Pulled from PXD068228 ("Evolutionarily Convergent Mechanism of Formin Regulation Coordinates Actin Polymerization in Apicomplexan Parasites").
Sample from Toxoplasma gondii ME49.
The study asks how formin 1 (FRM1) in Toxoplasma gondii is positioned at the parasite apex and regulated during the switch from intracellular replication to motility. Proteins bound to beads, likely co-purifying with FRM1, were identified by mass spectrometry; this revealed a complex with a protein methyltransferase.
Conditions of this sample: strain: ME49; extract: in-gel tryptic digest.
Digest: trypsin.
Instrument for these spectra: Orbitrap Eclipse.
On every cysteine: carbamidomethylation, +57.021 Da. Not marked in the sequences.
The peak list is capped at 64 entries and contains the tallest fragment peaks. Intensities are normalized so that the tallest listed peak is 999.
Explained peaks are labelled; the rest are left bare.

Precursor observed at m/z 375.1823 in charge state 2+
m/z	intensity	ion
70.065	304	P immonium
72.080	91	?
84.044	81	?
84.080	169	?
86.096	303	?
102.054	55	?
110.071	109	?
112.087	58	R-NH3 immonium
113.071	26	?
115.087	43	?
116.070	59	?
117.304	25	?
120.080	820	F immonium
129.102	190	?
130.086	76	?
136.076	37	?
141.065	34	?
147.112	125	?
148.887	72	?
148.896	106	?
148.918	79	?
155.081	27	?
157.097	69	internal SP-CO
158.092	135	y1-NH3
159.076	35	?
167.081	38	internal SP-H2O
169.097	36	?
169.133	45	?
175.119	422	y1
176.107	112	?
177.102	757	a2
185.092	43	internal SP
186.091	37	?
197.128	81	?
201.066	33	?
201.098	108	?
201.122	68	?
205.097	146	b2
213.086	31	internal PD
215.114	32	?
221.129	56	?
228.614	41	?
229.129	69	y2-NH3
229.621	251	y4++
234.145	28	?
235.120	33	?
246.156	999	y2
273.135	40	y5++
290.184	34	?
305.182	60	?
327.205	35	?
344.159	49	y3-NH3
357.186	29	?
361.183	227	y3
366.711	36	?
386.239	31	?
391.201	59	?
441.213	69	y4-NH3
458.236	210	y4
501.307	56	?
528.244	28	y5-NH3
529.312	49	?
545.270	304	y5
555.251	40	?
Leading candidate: GFSPDAR
Reliability: 99%
Theoretical neutral mass: 748.3504 Da
Precursor mass error: -0.5 ppm
Share of listed intensity explained: 64%
Cleavages seen: 5 of 6
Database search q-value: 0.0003
From protein: Ankyrin repeat-containing protein (TGME49_216680, S8EQB0)
Residues: 228-234
Neutral mass: 748.350 Da
Order not fixed by the main ion series: G1-F2